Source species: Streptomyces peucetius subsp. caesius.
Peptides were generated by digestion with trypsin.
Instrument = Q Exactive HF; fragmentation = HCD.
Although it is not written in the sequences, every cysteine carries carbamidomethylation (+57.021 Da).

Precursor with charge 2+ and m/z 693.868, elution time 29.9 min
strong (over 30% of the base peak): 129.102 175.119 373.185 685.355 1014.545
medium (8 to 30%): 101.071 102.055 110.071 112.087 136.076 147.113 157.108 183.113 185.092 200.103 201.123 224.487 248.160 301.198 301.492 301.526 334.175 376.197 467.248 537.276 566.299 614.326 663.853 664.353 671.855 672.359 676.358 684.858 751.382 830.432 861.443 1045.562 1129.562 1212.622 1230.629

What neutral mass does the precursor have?
Computed: 1385.721 Da. Method: (m/z − 1.00728) × 2.

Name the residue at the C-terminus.
The residue is arginine (R).

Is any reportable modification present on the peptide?
Negative.

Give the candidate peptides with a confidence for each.
RTDALGHVTFGGR
Assignment confidence: 99%

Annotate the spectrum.
685.36 [parent-NH3(2+)], 373.19 [b3], 1014.55 [y10], 175.12 [y1], 110.07 [immonium H], 684.86 [parent-H2O(2+)], 830.43 [y8], 467.25 [b9-H2O(2+)], 157.11 [y1-H2O], 1230.63 [y12], 376.20 [b7(2+)], 112.09 [immonium R-NH3], 201.12 [int. VT], 1129.56 [y11], 183.11 [int. VT-H2O], 614.33 [b6], 1212.62 [b12], 537.28 [y5], 751.38 [b7]

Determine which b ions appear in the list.
b3, b6, b7 and b12.

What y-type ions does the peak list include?
y1, y5, y8, y10, y11 and y12.

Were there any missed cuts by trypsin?
1 in total, after R1.